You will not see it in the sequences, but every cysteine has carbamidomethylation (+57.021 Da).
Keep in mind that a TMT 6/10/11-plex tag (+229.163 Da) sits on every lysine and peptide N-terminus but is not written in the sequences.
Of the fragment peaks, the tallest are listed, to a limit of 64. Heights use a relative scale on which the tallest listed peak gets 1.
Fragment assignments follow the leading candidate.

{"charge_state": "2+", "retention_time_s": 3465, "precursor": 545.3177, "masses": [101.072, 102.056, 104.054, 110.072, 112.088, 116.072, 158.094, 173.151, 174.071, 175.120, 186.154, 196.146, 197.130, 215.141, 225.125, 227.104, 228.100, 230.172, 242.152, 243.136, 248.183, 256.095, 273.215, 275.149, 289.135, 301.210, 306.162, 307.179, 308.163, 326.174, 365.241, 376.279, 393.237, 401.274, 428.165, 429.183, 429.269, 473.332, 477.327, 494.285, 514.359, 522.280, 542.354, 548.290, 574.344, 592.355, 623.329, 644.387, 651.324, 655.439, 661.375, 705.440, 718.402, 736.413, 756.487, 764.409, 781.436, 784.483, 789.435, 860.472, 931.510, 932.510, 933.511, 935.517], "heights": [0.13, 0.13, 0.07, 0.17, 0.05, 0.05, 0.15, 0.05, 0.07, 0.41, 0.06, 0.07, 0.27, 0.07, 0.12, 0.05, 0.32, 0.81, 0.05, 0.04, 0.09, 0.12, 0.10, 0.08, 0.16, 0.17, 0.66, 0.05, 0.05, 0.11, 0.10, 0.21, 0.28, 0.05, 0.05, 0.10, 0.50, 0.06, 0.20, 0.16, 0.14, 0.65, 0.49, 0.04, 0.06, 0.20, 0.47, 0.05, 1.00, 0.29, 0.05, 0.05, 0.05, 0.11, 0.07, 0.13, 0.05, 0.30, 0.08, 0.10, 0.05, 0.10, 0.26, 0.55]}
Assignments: y1 +R (175.120), y2 +M (306.162), y4 +LE (548.290), y5 +I (661.375), y6 +Q (789.435), b1 +A (301.210), b2 +Q (429.269), b3 +I (542.354), b4 +L (655.439), b5 +E (784.483), y1-NH3 (158.094), y2-NH3 (289.135), a1 (273.215), a2 (401.274), a3 (514.359), a5 (756.487), imm. Q (101.072), imm. E (102.056), imm. M (104.054), imm. R-NH3 (112.088), cleaved tag (230.172)
Likeliest peptide: AQILEMR (confidence 50%); AQLLEMR (confidence 50%)
Precursor neutral mass: 1088.621 Da

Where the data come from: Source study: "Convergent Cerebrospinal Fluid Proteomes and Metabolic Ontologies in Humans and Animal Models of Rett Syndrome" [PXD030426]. Species listed for the study: Homo sapiens and Rattus norvegicus. Proteins were cut into peptides with trypsin. Instrument: Orbitrap Fusion Lumos, HCD.